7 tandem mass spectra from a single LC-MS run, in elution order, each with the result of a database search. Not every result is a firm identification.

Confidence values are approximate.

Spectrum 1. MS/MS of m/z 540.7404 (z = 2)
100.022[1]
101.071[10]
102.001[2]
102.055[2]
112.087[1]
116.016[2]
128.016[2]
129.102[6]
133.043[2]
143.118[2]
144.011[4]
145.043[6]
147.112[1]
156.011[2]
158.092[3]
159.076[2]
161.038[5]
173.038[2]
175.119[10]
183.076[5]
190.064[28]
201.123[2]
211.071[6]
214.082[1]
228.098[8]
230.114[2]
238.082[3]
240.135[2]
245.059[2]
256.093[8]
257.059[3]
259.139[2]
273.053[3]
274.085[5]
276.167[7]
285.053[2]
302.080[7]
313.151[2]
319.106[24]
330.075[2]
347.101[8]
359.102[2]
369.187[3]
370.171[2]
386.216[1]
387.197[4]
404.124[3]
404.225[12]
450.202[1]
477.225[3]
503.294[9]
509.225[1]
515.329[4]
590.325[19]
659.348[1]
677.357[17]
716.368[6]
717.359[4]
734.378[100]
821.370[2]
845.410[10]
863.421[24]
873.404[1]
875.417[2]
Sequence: (+57.02)-C(+57.02)EGSSVQTR
Certainty: likely
Observed mass: 1079.466 Da
Ions assigned: 101.071 imm(Q), 102.055 imm(E), 112.087 imm(R-NH3), 133.043 imm(C(cam)), 158.092 y1-NH3, 175.119 y1, 190.064 a1, 230.114 internal-QT, 259.139 y2-NH3, 276.167 y2, 319.106 a2, 347.101 b2, 386.216 y3-H2O, 387.197 y3-NH3, 404.124 b3, 404.225 y3, 503.294 y4, 590.325 y5, 659.348 y6-H2O, 677.357 y6, 716.368 y7-H2O, 717.359 y7-NH3, 734.378 y7, 845.410 y8-H2O, 863.421 y8

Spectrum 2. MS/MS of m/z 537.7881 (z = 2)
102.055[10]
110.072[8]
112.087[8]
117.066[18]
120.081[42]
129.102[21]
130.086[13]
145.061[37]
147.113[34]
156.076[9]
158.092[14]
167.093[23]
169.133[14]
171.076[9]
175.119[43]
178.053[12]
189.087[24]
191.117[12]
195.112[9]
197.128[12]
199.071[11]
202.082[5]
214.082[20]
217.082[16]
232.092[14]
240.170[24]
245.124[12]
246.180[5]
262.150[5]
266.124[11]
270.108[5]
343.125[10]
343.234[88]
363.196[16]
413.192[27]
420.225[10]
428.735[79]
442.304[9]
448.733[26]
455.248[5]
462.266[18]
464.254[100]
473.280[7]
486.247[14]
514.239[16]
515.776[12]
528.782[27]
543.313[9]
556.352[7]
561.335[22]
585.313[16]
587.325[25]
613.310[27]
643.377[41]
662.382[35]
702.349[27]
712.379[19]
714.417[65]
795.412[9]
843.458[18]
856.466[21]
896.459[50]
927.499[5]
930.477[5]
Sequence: FAH(+57.02)TVVTSR
Certainty: probable
Modifications: carbamidomethylation on H3
Explained intensity: 48%
Bonds covered: 8 of 8
Observed mass: 1073.562 Da
Order not shown by the fragments: none
Ions assigned: 110.072 imm(H), 112.087 imm(R-NH3), 120.081 imm(F), 158.092 y1-NH3, 171.076 internal-TS-H2O, 175.119 y1, 189.087 internal-TS, 191.117 a2, 245.124 y2-NH3, 262.150 y2, 266.124 internal-AH(+57.02), 363.196 y3, 413.192 b3, 420.225 y7-NH3^2, 428.735 y7^2, 455.248 y8-H2O^2, 462.266 y4, 464.254 y8^2, 486.247 a4, 514.239 b4, 528.782 p-H2O^2, 561.335 y5, 585.313 a5, 613.310 b5, 662.382 y6, 712.379 b6, 795.412 b7-H2O, 856.466 y7, 927.499 y8

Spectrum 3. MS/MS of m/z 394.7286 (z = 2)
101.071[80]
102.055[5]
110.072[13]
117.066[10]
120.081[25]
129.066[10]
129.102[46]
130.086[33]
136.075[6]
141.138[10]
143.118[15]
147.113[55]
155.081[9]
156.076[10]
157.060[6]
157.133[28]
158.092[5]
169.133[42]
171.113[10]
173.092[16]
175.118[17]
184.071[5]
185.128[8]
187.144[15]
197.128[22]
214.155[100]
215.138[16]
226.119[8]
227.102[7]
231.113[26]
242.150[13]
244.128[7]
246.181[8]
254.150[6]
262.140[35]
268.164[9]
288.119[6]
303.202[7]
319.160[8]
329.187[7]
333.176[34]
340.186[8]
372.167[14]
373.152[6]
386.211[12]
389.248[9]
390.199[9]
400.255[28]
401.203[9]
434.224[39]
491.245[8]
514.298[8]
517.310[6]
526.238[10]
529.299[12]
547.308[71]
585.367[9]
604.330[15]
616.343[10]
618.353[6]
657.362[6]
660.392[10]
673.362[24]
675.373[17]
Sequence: (+57.02)-AILTADK
Certainty: likely
Observed mass: 787.443 Da
Ions assigned: 101.071 a1, 129.066 b1, 129.102 y1-H2O, 130.086 y1-NH3, 147.113 y1, 155.081 internal-TA-H2O, 173.092 internal-TA, 187.144 internal-LT-CO, 197.128 internal-LT-H2O, 214.155 a2, 215.138 internal-LT, 242.150 b2, 244.128 y2-H2O, 262.140 y2, 288.119 internal-TAD, 333.176 y3, 386.211 p-NH3^2, 401.203 internal-LTAD, 434.224 y4, 529.299 y5-H2O, 547.308 y5, 660.392 y6

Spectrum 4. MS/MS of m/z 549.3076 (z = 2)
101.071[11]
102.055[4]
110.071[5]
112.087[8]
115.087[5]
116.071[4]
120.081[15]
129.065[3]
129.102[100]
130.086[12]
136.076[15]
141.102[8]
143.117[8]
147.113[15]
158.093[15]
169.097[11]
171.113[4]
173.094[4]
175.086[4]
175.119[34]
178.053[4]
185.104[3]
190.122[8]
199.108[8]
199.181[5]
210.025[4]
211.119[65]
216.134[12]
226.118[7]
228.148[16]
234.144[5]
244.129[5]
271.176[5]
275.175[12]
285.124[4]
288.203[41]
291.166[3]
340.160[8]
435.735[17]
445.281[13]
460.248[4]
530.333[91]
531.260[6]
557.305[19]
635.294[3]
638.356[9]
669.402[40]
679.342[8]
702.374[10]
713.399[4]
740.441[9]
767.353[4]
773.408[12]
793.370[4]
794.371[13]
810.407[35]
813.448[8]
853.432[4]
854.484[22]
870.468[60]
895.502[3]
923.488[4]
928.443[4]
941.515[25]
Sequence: (+57.02)-VSNAPGVQIR
Certainty: probable
Modifications: carbamidomethylation on the N-terminus
Explained intensity: 41%
Bonds covered: 6 of 9
Observed mass: 1096.601 Da
Order not shown by the fragments: P5-Q8
Ions assigned: 101.071 imm(Q), 112.087 imm(R-NH3), 129.102 a1, 158.093 y1-NH3, 175.119 y1, 216.134 a2, 226.118 b2-H2O, 244.129 b2, 271.176 y2-NH3, 288.203 y2, 340.160 b3-H2O, 669.402 y6, 740.441 y7, 810.407 b8, 854.484 y8, 895.502 a9, 923.488 b9, 941.515 y9

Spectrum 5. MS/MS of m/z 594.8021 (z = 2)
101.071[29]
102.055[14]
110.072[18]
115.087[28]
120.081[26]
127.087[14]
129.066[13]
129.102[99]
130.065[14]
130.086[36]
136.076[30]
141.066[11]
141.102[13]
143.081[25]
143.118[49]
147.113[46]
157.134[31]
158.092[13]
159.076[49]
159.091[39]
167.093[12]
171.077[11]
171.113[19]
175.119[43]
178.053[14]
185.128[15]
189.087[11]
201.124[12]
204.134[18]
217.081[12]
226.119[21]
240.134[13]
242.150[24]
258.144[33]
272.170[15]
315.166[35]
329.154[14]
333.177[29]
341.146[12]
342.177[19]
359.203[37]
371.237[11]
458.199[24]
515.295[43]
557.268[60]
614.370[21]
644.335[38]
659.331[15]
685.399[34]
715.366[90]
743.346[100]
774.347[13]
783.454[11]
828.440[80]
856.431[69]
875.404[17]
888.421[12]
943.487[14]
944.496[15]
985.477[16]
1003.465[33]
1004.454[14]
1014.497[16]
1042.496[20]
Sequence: RGDEVWIE(+57.02)K
Certainty: likely
Observed mass: 1187.590 Da
Ions assigned: 102.055 imm(E), 129.102 y1-H2O, 130.086 y1-NH3, 147.113 y1, 159.091 imm(W), 315.166 y2-H2O, 329.154 b3, 333.177 y2, 458.199 b4, 557.268 b5, 743.346 b6, 828.440 a7, 856.431 b7, 1014.497 y8-H2O, 1042.496 b8

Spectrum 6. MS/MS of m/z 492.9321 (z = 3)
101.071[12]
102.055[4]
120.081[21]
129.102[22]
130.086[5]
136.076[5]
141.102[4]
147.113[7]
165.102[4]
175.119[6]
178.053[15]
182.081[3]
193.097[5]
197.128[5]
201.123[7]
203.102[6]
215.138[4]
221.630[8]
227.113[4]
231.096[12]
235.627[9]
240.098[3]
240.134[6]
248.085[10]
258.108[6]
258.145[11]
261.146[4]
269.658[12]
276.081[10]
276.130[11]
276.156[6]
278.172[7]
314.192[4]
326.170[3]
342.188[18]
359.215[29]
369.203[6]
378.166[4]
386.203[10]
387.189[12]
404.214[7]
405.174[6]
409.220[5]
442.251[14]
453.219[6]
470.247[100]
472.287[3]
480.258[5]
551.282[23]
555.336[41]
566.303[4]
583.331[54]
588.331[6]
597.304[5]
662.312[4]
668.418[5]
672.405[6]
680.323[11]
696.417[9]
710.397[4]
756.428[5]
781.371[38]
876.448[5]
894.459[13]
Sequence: (+57.02)-RQQILTEFQEK
Certainty: likely
Observed mass: 1475.774 Da
Ions assigned: 101.071 imm(Q), 102.055 imm(E), 120.081 imm(F), 129.102 y1-H2O, 130.086 y1-NH3, 147.113 y1, 197.128 internal-LT-H2O, 203.102 internal-TE-CO, 215.138 internal-LT, 227.113 b3-NH3^2, 231.096 internal-TE, 235.627 b3^2, 240.098 internal-QE-H2O, 258.108 internal-QE, 258.145 y2-H2O, 276.156 y2, 314.192 a2, 342.188 b2, 378.166 internal-TEF, 386.203 y3-H2O, 387.189 y3-NH3, 404.214 y3, 405.174 internal-EFQ, 442.251 a3, 453.219 b3-NH3, 470.247 b3, 551.282 y4, 555.336 a4, 566.303 b4-NH3, 583.331 b4, 662.312 y5-H2O, 668.418 a5, 680.323 y5, 696.417 b5, 781.371 y6, 876.448 y7-H2O, 894.459 y7

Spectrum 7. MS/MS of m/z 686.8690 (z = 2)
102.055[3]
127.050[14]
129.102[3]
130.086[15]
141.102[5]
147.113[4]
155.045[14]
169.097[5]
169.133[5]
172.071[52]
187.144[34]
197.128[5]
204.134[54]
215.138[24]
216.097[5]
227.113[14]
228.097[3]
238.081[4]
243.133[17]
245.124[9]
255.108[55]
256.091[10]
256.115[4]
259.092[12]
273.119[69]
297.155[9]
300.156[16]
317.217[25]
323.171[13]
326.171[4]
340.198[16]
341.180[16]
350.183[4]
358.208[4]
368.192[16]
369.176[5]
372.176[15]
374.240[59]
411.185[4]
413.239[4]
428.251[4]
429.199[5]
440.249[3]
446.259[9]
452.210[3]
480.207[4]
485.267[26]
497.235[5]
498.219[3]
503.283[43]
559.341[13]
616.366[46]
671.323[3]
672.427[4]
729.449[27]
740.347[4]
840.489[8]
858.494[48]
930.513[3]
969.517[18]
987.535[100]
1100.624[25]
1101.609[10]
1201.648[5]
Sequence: GNTLEEILE(+57.02)GLK
Certainty: possible
Observed mass: 1371.723 Da
Ions assigned: 102.055 imm(E), 129.102 y1-H2O, 130.086 y1-NH3, 147.113 y1, 155.045 b2-NH3, 172.071 b2, 187.144 internal-TL-CO, 197.128 internal-TL-H2O, 215.138 internal-TL, 216.097 internal-NT, 243.133 internal-LE, 245.124 a3, 255.108 b3-H2O, 256.091 b3-NH3, 259.092 internal-EE, 273.119 b3, 300.156 internal-LE(+57.02), 317.217 y3, 368.192 b4-H2O, 369.176 b4-NH3, 372.176 internal-LEE, 413.239 internal-ILE(+57.02), 485.267 y4-H2O, 497.235 b5-H2O, 498.219 b5-NH3, 503.283 y4, 616.366 y5, 729.449 y6, 740.347 b7-NH3, 840.489 y7-H2O, 858.494 y7, 969.517 y8-H2O, 987.535 y8, 1100.624 y9

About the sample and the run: Experimental condition: organism: Mus musculus infected with Toxoplasma gondii; material: serum; treatment: infection with T. gondii RH tachyzoites; time: 60 h post-infection; extract: immunoprecipitation with anti-ESA mouse serum, SDS-PAGE. The digest was prepared with trypsin. Tandem mass spectra were obtained on Q Exactive HF.